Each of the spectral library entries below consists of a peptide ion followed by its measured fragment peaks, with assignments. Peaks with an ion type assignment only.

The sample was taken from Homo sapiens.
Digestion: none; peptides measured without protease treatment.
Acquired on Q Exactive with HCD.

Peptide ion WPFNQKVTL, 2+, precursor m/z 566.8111
(946.534 25) [y8] (849.482 10) [y7] (801.402 7) [b6] (714.393 18) [internal-PFNQKV] (702.413 10) [y6]
(615.326 10) [internal-PFNQK] (487.230 7) [internal-PFNQ] (473.771 24) [y8++] (470.270 8) [internal-NQKV] (460.314 9) [y4]
(256.144 7) [a2] (233.150 41) [y2] (215.138 9) [y2-H2O] (159.092 68) [immonium W] (132.102 21) [y1]
(120.081 100) [immonium F]
Estimated confidence: 99%

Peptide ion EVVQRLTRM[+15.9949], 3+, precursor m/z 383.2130
(536.286 5) [y4] (509.797 12) [y8++] (477.795 6) [y8-CH4SO++] (472.288 3) [y4-CH4SO] (460.260 100) [y7++]
(451.255 13) [y7-H2O++] (428.261 70) [y7-CH4SO++] (423.202 6) [y3] (410.725 85) [y6++] (402.213 21) [y6-NH3++]
(401.721 14) [y6-H2O++] (378.727 45) [y6-CH4SO++] (359.204 3) [y3-CH4SO] (346.697 21) [y5++] (314.698 12) [y5-CH4SO++]
(310.177 3) [b3-H2O] (307.176 6) [y7+++] (229.118 3) [b2] (211.108 10) [b2-H2O] (201.123 24) [a2]
(166.053 7) [y1]
Estimated confidence: 99%

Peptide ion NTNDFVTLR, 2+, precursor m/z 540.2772
(965.505 7) [y8] (948.479 4) [y8-NH3] (947.494 4) [y8-H2O] (864.457 100) [y7] (847.430 13) [y7-NH3]
(750.414 58) [y6] (635.387 54) [y5] (531.272 11) [precursor-H2O++] (488.319 49) [y4] (445.170 4) [b4]
(428.141 6) [b4-NH3] (389.250 54) [y3] (377.144 4) [internal-NDF] (331.124 4) [internal-TND] (313.114 4) [b3-NH3]
(288.203 9) [y2] (230.077 4) [internal-ND] (216.098 38) [b2] (215.139 5) [internal-TL] (201.123 5) [internal-VT]
(199.071 6) [b2-NH3] (198.087 11) [b2-H2O] (188.103 46) [a2] (175.119 22) [y1] (173.128 4) [internal-VT-CO]
(120.081 29) [immonium F]
Estimated confidence: 99%